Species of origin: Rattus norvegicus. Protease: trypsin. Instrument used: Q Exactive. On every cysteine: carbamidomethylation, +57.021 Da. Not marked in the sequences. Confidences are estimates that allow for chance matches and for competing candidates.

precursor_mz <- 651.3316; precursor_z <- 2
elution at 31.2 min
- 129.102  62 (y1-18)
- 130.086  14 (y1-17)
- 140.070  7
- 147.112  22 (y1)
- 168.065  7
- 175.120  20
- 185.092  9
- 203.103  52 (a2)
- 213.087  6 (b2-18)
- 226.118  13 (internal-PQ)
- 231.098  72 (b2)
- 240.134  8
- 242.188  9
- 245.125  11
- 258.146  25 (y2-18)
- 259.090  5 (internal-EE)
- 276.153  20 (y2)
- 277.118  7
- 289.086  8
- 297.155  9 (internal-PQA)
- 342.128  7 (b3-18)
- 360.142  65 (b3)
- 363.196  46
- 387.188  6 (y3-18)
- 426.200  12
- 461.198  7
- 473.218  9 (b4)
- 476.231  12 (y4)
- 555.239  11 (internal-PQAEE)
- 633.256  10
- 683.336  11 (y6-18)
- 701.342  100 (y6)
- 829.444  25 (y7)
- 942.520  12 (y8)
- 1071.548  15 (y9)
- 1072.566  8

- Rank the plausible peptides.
  TEELKPQAEEK 99%

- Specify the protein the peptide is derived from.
  G3BP stress granule assembly factor 2 (G3bp2, A0ABK0L449), residues 223 to 233.

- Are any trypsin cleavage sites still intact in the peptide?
  Zero.